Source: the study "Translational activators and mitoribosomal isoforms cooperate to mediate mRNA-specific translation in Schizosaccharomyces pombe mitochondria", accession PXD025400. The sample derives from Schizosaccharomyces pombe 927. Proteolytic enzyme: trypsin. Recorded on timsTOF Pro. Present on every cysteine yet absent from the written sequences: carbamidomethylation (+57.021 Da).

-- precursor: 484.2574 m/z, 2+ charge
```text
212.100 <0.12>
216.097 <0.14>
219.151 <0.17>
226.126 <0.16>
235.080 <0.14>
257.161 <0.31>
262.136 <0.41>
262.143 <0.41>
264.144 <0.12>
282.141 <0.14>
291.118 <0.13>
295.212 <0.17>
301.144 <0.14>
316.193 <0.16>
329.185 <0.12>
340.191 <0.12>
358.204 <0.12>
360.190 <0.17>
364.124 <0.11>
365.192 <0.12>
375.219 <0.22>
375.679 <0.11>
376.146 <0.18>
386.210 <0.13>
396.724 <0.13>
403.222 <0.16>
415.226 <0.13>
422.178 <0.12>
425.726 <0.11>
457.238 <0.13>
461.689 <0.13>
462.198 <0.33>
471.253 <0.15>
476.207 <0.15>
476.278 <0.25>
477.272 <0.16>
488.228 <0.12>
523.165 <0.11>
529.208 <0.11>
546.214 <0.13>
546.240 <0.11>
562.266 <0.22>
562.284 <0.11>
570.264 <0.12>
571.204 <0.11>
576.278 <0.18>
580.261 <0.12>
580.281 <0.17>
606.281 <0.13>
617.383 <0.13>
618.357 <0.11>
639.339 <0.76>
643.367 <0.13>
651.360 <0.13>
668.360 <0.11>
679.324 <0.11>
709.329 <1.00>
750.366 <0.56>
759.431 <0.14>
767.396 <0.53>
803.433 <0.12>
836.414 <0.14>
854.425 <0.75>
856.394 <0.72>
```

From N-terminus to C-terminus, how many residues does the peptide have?
A total of 8 residues.

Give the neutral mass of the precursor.
966.500 Da, from (m/z − 1.00728) × 2.

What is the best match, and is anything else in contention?
1. LSQYTLDK (almost certain, 99%)

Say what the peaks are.
262.143: y2+
329.185: b3+
358.204: y3-NH3+
375.219: y3+
476.278: y4+
576.278: b5-NH3+
639.339: y5+
750.366: y6-NH3+
767.396: y6+
836.414: y7-H2O+
854.425: y7+

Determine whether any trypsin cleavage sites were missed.
Zero.

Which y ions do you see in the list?
y2, y3, y4, y5, y6 and y7.

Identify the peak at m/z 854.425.
Peak m/z 854.425 -> y7+: the last 7 residues (SQYTLDK), charge 1+.

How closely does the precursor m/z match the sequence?
With a calculated m/z of 484.2584, the error comes to -2.0 ppm.